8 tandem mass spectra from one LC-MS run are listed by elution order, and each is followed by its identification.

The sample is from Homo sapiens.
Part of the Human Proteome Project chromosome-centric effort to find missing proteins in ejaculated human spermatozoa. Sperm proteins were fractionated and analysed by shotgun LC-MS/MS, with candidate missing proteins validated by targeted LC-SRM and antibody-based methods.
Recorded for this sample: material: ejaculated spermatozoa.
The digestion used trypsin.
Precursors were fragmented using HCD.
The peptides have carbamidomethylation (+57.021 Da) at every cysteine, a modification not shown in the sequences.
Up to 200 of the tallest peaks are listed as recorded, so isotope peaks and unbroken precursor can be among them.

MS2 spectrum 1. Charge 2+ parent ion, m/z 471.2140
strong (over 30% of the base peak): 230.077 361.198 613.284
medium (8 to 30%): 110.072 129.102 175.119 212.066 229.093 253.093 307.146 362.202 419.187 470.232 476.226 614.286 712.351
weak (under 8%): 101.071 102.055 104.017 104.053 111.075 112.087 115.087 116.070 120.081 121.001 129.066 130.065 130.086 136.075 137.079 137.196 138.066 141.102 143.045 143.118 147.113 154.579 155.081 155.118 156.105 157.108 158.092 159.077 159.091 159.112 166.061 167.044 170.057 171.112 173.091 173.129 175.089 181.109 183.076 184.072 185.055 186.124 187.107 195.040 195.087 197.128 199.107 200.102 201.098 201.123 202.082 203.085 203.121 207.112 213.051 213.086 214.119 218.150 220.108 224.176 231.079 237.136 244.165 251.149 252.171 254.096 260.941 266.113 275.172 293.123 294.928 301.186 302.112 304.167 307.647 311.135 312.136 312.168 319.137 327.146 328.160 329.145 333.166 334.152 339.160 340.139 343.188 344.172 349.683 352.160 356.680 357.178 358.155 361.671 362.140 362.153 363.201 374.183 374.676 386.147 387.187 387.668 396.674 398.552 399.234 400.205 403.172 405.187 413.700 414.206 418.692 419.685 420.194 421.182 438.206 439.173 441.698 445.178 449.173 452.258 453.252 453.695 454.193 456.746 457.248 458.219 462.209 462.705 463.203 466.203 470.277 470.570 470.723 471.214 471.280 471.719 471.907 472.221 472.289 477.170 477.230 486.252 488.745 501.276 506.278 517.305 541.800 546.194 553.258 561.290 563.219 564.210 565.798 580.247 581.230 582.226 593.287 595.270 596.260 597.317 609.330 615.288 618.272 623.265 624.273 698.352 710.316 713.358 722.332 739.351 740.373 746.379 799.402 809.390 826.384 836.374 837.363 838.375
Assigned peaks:
ion	m/z
immonium H	110.072
immonium H iso1	111.075
immonium R-17	112.087
y1-18	157.108
y1-17	158.092
immonium W	159.091
y1	175.119
NV-28 internal	186.124
a2	202.082
a2 iso1	203.085
b2-18	212.066
b2-17	213.051
NV internal	214.119
b2	230.077
b2 iso1	231.079
VH internal	237.136
HD internal	253.093
HD internal iso1	254.096
DW internal	302.112
y4(2+)	307.146
y4(2+) iso1	307.647
b3-18	311.135
b3	329.145
y2-18	343.188
y2-17	344.172
VHD internal	352.160
y5(2+)	356.680
y5(2+) iso1	357.178
y2	361.198
y6-17(2+)	405.187
y6(2+)	413.700
a4	438.206
HDW internal	439.173
b4-17	449.173
y3-18	458.219
prec-18(2+)	462.209
b4	466.203
prec(2+)	471.214
prec(2+) iso1	471.719
prec(2+) iso2	472.221
y3	476.226
y3 iso1	477.230
b5-18	563.219
b5-17	564.210
b5	581.230
y4-18	595.270
y4-17	596.260
y4	613.284
y4 iso1	614.286
y4 iso2	615.288
y5	712.351
y5 iso1	713.358
ID: N(deam)NVHDWR
ID confidence: 0.90
Runners-up: NN(deam)VHDWR (0.05)
Observed mass: 940.413 Da

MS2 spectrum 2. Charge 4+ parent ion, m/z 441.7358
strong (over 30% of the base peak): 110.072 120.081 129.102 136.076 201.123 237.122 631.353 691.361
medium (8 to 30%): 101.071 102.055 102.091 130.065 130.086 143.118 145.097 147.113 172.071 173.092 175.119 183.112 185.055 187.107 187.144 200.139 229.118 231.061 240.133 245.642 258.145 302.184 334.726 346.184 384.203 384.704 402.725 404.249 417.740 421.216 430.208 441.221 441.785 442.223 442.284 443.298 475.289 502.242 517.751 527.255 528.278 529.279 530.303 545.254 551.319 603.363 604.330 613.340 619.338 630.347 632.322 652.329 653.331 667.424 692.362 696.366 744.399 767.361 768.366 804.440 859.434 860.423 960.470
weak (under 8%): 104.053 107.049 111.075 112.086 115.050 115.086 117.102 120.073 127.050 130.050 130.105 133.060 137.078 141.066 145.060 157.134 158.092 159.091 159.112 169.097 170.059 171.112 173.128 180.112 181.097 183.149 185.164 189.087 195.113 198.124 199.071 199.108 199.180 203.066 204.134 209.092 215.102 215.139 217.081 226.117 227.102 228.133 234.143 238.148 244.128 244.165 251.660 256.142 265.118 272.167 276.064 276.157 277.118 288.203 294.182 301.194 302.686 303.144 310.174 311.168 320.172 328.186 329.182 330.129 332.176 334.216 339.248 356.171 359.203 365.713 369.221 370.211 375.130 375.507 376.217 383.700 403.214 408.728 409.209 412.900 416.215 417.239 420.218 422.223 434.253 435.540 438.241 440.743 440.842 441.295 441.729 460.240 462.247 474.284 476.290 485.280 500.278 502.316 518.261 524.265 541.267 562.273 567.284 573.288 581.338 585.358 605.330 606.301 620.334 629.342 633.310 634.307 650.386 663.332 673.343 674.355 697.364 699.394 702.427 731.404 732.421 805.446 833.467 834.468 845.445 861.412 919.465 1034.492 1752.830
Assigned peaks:
ion	m/z
immonium E	102.055
immonium R-17	112.086
y1-18	129.102
y1-17	130.086
immonium Y	136.076
immonium Y iso1	137.078
y1	147.113
a2	237.122
y4(2+)	238.148
y2-18	258.145
b2	265.118
y2	276.157
EAK-18 internal	311.168
LVN(deam) internal	328.186
EAK internal	329.182
VN(deam)D internal	330.129
y6(2+)	346.184
b6(2+)	365.713
y7(2+)	402.725
b3-18	403.214
y3	404.249
y11(3+)	416.215
b3	421.216
b3 iso1	422.223
y8(2+)	460.240
y4	475.289
y4 iso1	476.290
y9(2+)	517.751
b9-18(2+)	528.278
YRPL internal	530.303
y10(2+)	567.284
a5	603.363
y5	604.330
y5 iso1	605.330
b5-18	613.340
b5	631.353
y6-18	673.343
y6	691.361
y6 iso1	692.362
y7	804.440
y7 iso1	805.446
b7	845.445
y8	919.465
b8	960.470
y9	1034.492
ID: TYRPLVN(deam)DISEAKEK
ID confidence: 0.99
Observed mass: 1762.914 Da

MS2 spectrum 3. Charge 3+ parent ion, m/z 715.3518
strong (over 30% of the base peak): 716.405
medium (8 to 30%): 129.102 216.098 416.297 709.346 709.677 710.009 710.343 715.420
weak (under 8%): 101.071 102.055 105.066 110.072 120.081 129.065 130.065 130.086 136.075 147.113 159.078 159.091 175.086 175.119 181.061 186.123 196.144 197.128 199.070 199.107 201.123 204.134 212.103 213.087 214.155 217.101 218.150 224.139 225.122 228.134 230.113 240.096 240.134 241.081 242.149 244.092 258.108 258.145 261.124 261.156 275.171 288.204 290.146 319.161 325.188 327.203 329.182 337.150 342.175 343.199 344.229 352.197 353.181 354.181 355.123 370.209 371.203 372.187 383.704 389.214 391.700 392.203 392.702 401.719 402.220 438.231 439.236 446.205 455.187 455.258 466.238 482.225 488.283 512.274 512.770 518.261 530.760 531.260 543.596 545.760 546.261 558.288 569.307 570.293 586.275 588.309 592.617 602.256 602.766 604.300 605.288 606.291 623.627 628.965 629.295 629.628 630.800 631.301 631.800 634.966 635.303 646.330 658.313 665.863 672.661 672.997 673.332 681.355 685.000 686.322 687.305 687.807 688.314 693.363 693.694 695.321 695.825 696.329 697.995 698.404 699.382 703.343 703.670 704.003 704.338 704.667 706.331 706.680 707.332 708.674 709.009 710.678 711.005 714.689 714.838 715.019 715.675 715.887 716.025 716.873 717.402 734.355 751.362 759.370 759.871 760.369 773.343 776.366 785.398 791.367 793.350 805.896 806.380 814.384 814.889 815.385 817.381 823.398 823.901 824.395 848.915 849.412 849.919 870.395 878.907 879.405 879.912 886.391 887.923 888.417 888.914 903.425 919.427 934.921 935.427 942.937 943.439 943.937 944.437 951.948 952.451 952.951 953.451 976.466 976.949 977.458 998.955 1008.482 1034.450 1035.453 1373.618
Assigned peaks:
ion	m/z
a1	101.071
immonium E	102.055
immonium W	159.091
y1	175.119
a2	214.155
b2-18	224.139
b2-17	225.122
QE-28 internal	230.113
QE-18 internal	240.096
KE-18 internal	240.134
b2	242.149
QE internal	258.108
KE internal	258.145
y2	290.146
KEA internal	329.182
b3-18	352.197
b3-17	353.181
b3-17 iso1	354.181
b3	370.209
y6(2+)	401.719
y6(2+) iso1	402.220
y7(2+)	466.238
b4-17	482.225
y8(2+)	530.760
y8(2+) iso1	531.260
y9-18(2+)	586.275
y10(2+)	630.800
y10(2+) iso1	631.301
y10(2+) iso2	631.800
y15(3+)	634.966
y15(3+) iso1	635.303
y16(3+)	672.661
y16(3+) iso1	672.997
y16(3+) iso2	673.332
y11-18(2+)	686.322
y11(2+)	695.321
y11(2+) iso1	695.825
y11(2+) iso2	696.329
prec-18(3+)	709.346
prec-17(3+)	709.677
prec-17(3+) iso1	710.009
prec-17(3+) iso2	710.343
prec-17(3+) iso3	710.678
y12(2+)	759.370
y12(2+) iso1	759.871
y12(2+) iso2	760.369
y6-17	785.398
b13(2+)	793.350
y13-17(2+)	814.889
y13-17(2+) iso1	815.385
y13(2+)	823.398
y13(2+) iso1	823.901
y13(2+) iso2	824.395
y14-18(2+)	878.907
y14-18(2+) iso1	879.405
y14-18(2+) iso2	879.912
y14(2+)	887.923
y14(2+) iso1	888.417
y14(2+) iso2	888.914
y15-18(2+)	942.937
y15-17(2+)	943.439
y15-17(2+) iso1	943.937
y15-17(2+) iso2	944.437
y15(2+)	951.948
y15(2+) iso1	952.451
y15(2+) iso2	952.951
y15(2+) iso3	953.451
b16-18(2+)	976.466
b16-17(2+)	976.949
b16-17(2+) iso1	977.458
y16(2+)	1008.482
ID: QLQEQKEAEEEGWLRDR
ID confidence: 0.99
Observed mass: 2143.034 Da

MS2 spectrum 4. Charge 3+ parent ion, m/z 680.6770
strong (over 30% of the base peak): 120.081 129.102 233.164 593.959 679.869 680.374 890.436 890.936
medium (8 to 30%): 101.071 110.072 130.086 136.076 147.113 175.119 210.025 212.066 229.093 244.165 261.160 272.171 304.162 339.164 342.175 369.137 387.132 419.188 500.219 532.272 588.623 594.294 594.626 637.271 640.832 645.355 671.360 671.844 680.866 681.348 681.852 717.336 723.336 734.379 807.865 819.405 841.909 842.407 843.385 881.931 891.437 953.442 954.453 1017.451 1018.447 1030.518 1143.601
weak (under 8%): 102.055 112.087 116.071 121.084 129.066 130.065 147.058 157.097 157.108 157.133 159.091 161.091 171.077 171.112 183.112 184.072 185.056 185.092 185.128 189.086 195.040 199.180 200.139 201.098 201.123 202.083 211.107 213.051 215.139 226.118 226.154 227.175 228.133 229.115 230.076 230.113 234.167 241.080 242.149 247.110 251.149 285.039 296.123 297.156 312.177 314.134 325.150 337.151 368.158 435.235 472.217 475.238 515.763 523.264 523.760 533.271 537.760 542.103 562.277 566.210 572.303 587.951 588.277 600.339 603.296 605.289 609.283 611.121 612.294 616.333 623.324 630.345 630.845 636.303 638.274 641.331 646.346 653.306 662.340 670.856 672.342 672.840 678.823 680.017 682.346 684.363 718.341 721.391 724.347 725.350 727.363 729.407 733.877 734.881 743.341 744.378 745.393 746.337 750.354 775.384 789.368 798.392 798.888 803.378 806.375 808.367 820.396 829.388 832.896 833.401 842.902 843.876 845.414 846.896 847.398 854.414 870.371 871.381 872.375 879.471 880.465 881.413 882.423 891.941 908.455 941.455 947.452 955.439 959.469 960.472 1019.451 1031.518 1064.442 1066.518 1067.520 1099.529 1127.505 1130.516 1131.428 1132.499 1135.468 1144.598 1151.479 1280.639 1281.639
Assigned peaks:
ion	m/z
immonium Q	101.071
immonium E	102.055
immonium H	110.072
immonium R-17	112.087
immonium F	120.081
immonium F iso1	121.084
immonium Y	136.076
y1-18	157.108
immonium W	159.091
y1	175.119
a2	233.164
a2 iso1	234.167
b2	261.160
PSE-18 internal	296.123
y2	312.177
PSE internal	314.134
y3	475.238
y8(2+)	515.763
b9-18(2+)	532.272
y9(2+)	572.303
y14(3+)	593.959
y14(3+) iso1	594.294
y14(3+) iso2	594.626
y4	603.296
PSEWH internal	637.271
PSEWH internal iso1	638.274
y10(2+)	640.832
y10(2+) iso1	641.331
b11(2+)	662.340
y5	717.336
y5 iso1	718.341
y11(2+)	733.877
y11(2+) iso1	734.379
y11(2+) iso2	734.881
PSEWHI internal	750.354
y12(2+)	798.392
y12(2+) iso1	798.888
y13-18(2+)	832.896
y13-18(2+) iso1	833.401
y13(2+)	841.909
y13(2+) iso1	842.407
y13(2+) iso2	842.902
y14-17(2+)	881.931
y14(2+)	890.436
y14(2+) iso1	890.936
y14(2+) iso2	891.437
y14(2+) iso3	891.941
y7	959.469
y7 iso1	960.472
y8	1030.518
y8 iso1	1031.518
y9	1143.601
y9 iso1	1144.598
y10	1280.639
y10 iso1	1281.639
ID: FLPSEWHIANKNQYHR
ID confidence: 0.99
Observed mass: 2039.009 Da

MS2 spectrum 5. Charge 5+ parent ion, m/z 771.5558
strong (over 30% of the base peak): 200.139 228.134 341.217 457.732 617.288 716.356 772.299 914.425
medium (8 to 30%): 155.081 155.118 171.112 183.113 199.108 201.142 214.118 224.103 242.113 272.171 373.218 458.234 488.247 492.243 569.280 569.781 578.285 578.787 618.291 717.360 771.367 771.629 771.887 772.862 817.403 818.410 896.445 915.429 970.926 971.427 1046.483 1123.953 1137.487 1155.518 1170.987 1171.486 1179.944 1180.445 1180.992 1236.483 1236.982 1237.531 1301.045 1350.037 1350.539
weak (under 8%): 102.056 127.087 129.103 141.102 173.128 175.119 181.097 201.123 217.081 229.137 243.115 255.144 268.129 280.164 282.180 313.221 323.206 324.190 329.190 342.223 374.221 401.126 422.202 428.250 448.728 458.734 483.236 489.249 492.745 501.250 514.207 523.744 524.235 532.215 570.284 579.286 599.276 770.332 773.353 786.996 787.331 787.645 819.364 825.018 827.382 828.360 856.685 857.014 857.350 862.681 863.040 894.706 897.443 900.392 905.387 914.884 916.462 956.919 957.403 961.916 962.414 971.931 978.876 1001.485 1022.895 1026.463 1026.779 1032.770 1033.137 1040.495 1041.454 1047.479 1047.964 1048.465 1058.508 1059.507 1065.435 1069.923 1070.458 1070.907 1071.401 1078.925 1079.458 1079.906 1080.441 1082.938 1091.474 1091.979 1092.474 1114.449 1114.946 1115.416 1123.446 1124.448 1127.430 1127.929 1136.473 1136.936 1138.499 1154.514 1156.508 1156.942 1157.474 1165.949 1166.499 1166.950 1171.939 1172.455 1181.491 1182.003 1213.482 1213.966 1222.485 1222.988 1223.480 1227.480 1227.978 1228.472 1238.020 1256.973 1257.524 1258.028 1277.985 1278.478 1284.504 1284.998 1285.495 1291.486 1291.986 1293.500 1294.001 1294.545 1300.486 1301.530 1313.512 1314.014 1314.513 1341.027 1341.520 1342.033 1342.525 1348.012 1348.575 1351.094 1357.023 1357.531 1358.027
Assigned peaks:
ion	m/z
immonium E	102.056
PG-28 internal	127.087
PG internal	155.081
PT-28 internal	171.112
LS-28 internal	173.128
y1	175.119
PT-18 internal	181.097
LS-18 internal	183.113
PT internal	199.108
a2	200.139
LS internal	201.123
a2 iso1	201.142
SE internal	217.081
PSG-18 internal	224.103
b2	228.134
b2 iso1	229.137
PSG internal	242.113
PSG internal iso1	243.115
y2-17	255.144
y2	272.171
a3	313.221
b3-18	323.206
b3-17	324.190
b3	341.217
b3 iso1	342.223
y3	373.218
y3 iso1	374.221
b4	428.250
y8-18(2+)	448.728
y8(2+)	457.732
y8(2+) iso1	458.234
y8(2+) iso2	458.734
y4	488.247
y4 iso1	489.249
y9-18(2+)	492.243
y9-18(2+) iso1	492.745
y9(2+)	501.250
y11-18(2+)	569.280
y11-18(2+) iso1	569.781
y11-18(2+) iso2	570.284
y11(2+)	578.285
y11(2+) iso1	578.787
y11(2+) iso2	579.286
y5-18	599.276
y5	617.288
y5 iso1	618.291
y6	716.356
y6 iso1	717.360
y7	817.403
y7 iso1	818.410
y8-18	896.445
y8-18 iso1	897.443
b24(3+)	900.392
y9	1001.485
y10-18	1040.495
y10	1058.508
y10 iso1	1059.507
ID: NLLSDSEPSGEEKEHEERTESDSLPGSPTVEDTPR
ID confidence: 0.90
Observed mass: 3852.743 Da

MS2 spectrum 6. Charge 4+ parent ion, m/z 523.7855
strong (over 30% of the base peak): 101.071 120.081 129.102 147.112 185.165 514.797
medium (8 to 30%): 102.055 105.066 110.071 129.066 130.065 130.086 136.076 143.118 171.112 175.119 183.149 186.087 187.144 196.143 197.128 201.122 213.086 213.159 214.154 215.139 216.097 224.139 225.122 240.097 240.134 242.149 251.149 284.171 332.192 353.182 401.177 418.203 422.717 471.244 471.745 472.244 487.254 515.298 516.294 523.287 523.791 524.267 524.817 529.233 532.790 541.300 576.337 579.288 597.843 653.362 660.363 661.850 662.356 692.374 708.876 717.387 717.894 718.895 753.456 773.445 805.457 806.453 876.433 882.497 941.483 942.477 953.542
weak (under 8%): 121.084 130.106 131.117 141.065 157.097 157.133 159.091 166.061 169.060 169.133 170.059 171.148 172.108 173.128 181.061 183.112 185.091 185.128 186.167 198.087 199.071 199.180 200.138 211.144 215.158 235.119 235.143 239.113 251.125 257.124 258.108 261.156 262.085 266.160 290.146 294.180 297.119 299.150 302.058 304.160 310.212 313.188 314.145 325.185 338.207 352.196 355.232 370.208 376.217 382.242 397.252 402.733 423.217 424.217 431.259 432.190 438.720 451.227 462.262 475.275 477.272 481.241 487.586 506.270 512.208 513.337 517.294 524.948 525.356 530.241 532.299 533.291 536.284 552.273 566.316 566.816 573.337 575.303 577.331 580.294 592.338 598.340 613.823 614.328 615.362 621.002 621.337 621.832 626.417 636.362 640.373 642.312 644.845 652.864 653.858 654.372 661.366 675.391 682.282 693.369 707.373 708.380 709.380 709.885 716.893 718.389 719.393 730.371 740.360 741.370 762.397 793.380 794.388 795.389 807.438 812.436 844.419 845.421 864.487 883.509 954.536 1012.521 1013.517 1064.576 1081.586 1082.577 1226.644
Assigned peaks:
ion	m/z
immonium Q	101.071
immonium E	102.055
immonium H	110.071
y1-18	129.102
y1-17	130.086
y1-18 iso1	130.106
y1	147.112
b2-18	198.087
b2-17	199.071
b2	216.097
y2-18	266.160
y2	284.171
LQA internal	313.188
QGQ internal	314.145
QQL internal	370.208
y3	397.252
b4	401.177
y8(2+)	477.272
b5-17	512.208
b5	529.233
b5 iso1	530.241
y9-18(2+)	532.299
y9-17(2+)	532.790
y9-17(2+) iso1	533.291
y9(2+)	541.300
y10(2+)	597.843
y10(2+) iso1	598.340
y5	640.373
b6	642.312
y11-18(2+)	652.864
y11-17(2+)	653.362
y11-17(2+) iso1	653.858
y12-18(2+)	716.893
y12-17(2+)	717.387
y12-17(2+) iso1	717.894
y6	753.456
y13-18(2+)	773.445
y7-18	864.487
y7	882.497
y8	953.542
y8 iso1	954.536
y9-17	1064.576
y9	1081.586
ID: SQGQQLQQLQAELDKLHK
ID confidence: 0.99
Observed mass: 2091.113 Da

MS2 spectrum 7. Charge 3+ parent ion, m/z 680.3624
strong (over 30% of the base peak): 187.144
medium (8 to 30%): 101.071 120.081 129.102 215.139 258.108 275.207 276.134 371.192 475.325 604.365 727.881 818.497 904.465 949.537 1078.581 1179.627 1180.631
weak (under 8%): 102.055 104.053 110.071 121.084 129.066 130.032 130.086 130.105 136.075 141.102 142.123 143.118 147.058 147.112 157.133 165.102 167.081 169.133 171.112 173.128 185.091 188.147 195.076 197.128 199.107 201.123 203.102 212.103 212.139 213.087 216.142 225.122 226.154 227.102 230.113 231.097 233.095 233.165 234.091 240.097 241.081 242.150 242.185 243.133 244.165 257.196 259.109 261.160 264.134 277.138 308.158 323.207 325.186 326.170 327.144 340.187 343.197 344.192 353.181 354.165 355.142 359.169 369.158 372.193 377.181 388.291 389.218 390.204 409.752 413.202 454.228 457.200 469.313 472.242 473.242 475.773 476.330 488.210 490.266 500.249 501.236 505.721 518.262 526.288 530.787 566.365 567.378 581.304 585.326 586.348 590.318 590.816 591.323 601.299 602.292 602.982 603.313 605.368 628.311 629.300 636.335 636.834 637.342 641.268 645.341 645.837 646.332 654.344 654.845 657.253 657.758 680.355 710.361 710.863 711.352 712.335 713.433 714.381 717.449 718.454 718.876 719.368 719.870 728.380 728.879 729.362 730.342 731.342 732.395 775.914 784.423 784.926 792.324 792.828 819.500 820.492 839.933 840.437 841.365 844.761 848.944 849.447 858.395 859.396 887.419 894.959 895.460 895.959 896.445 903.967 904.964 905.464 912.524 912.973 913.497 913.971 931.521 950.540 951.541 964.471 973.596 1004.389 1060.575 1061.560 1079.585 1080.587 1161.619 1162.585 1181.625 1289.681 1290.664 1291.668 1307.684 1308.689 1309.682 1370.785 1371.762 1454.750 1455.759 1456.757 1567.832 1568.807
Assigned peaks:
ion	m/z
immonium Q	101.071
immonium E	102.055
immonium M	104.053
immonium F	120.081
immonium F iso1	121.084
y1-18	129.102
y1-17	130.086
y1-18 iso1	130.105
y1	147.112
SI-28 internal	173.128
a2	187.144
a2 iso1	188.147
b2-18	197.128
SI internal	201.123
TE-28 internal	203.102
QT-18 internal	212.103
TE-18 internal	213.087
b2	215.139
b2 iso1	216.142
EI-18 internal	225.122
QT internal	230.113
TE internal	231.097
MT internal	233.095
IF-28 internal	233.165
QE-18 internal	240.097
LQ internal	242.150
IK internal	242.185
EI internal	243.133
y2-18	257.196
QE internal	258.108
QE internal iso1	259.109
IF internal	261.160
y2	275.207
FQ internal	276.134
FQ internal iso1	277.138
b3-18	325.186
b3-17	326.170
b3	343.197
LQE-18 internal	353.181
FQT-18 internal	359.169
LQE internal	371.192
EIF-18 internal	372.193
FQT internal	377.181
y3	388.291
IFQ internal	389.218
EIF internal	390.204
y7(2+)	409.752
b4-18	454.228
b4	472.242
b4 iso1	473.242
y4	475.325
y4 iso1	476.330
IFQT internal	490.266
QEIF internal	518.262
y9-18(2+)	530.787
b5	585.326
y10(2+)	590.318
y10(2+) iso1	590.816
y10(2+) iso2	591.323
y5	604.365
y5 iso1	605.368
y11-18(2+)	645.341
y11-17(2+)	645.837
y11(2+)	654.344
y11(2+) iso1	654.845
b6-18	714.381
y6	717.449
y6 iso1	718.454
y12-18(2+)	718.876
y12-17(2+)	719.368
y12-17(2+) iso1	719.870
y12(2+)	727.881
y12(2+) iso1	728.380
y12(2+) iso2	728.879
b6	732.395
y13-17(2+)	775.914
y13(2+)	784.423
y13(2+) iso1	784.926
y7	818.497
y7 iso1	819.500
y14-18(2+)	839.933
y14-18(2+) iso1	840.437
y14(2+)	848.944
y14(2+) iso1	849.447
y15-18(2+)	903.967
y15-17(2+)	904.465
y15-17(2+) iso1	904.964
y15-17(2+) iso2	905.464
y15(2+)	912.973
y8-18	931.521
y8	949.537
y8 iso1	950.540
y8 iso2	951.541
y9-18	1060.575
y9-17	1061.560
y9	1078.581
y9 iso1	1079.585
y9 iso2	1080.587
y10-18	1161.619
y10	1179.627
y10 iso1	1180.631
y10 iso2	1181.625
y11-18	1289.681
y11-17	1290.664
y11-17 iso1	1291.668
y11	1307.684
y11 iso1	1308.689
y11 iso2	1309.682
y12	1454.750
y12 iso1	1455.759
y12 iso2	1456.757
y13	1567.832
ID: TLQEIFQTEMTIESIKK
ID confidence: 0.99
Observed mass: 2038.065 Da

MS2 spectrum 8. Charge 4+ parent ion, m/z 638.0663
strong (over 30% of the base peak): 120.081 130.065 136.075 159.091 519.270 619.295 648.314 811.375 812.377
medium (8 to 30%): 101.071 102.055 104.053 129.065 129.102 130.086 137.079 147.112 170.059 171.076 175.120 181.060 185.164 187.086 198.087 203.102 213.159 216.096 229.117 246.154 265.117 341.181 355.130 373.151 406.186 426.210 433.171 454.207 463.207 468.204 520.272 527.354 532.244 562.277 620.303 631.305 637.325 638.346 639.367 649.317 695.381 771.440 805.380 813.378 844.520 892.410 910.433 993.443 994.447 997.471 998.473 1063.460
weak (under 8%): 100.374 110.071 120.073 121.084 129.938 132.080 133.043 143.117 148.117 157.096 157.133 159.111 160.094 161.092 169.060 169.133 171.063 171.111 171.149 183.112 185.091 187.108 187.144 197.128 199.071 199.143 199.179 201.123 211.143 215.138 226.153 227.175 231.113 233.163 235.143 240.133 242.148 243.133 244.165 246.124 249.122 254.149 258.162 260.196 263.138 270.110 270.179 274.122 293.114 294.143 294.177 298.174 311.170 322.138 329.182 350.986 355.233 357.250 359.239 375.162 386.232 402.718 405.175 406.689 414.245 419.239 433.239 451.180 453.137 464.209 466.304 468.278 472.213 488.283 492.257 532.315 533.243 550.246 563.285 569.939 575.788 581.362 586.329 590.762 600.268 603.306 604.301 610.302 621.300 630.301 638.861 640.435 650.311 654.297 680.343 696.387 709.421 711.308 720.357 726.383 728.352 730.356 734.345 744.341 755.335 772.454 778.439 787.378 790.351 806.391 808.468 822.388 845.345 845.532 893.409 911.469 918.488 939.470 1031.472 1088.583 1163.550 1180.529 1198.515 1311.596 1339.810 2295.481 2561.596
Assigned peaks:
ion	m/z
immonium Q	101.071
a1	102.055
immonium C(cam)	133.043
immonium Y	136.075
immonium Y iso1	137.079
immonium W	159.091
immonium W iso1	160.094
b2-18	169.060
y1	175.120
y2	246.154
LQS-18 internal	311.170
LQS internal	329.182
DPK internal	341.181
ILQ internal	355.233
y3	359.239
b3	373.151
y6(2+)	406.186
y6(2+) iso1	406.689
b4-18	454.207
PKEI internal	468.278
b4	472.213
y4	519.270
y4 iso1	520.272
PKEIL internal	581.362
b10-18(2+)	590.762
y5-18	630.301
y5	648.314
y5 iso1	649.317
PKEILQ internal	709.421
b6-18	711.308
y6	811.375
y6 iso1	812.377
y6 iso2	813.378
y7	910.433
y8	997.471
y8 iso1	998.473
b10-18	1180.529
b10	1198.515
b11	1311.596
ID: EGWVEQDPKEILQSVYECIAR
ID confidence: 0.99
Observed mass: 2548.236 Da